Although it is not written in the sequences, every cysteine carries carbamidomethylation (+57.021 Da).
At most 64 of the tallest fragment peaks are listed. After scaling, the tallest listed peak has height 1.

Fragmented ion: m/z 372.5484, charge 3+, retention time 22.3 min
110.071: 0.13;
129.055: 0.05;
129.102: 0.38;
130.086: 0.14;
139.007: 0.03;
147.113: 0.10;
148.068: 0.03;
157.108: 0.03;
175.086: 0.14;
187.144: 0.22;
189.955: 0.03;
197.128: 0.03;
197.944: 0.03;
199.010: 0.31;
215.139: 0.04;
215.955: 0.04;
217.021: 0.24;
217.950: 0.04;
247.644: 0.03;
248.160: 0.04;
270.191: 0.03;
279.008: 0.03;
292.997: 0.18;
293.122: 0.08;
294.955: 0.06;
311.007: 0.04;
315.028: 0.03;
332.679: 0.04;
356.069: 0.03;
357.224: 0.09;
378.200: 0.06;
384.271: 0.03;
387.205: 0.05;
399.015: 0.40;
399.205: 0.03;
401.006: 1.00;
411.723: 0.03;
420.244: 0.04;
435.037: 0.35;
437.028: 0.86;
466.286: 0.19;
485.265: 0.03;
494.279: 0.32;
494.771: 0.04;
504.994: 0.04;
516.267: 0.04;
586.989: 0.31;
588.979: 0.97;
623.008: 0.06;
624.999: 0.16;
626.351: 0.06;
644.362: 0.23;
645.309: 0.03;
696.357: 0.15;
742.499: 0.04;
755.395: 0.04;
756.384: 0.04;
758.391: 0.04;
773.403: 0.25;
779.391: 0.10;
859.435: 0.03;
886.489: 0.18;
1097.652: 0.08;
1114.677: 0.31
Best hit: KTLEHRGFK
Conf.: very high, 99%
PTMs: none; Formula: C50H82N16O13; Calculated monoisotopic mass: 1114.6247 Da; Protein: ADP-ribosylation factor-like protein 2 (ARL2, P36404); Position in protein: 53-61; Neutral mass: 1114.623 Da; Order not shown by the fragments: K1-T2, H5-F8
Ion assignments:
129.102	y1-H2O
773.403	y6
644.362	y5
886.489	y7
130.086	y1-NH3
110.071	imm H
147.113	y1
378.200	y6-H2O^2
387.205	y6^2
756.384	y6-NH3
755.395	y6-H2O
485.265	b8^2

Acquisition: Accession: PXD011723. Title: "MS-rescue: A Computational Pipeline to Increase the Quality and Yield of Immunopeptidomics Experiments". The sample under study is from Homo sapiens. The peptides were not produced by a protease digestion step. Analysis was carried out on Orbitrap Fusion Lumos.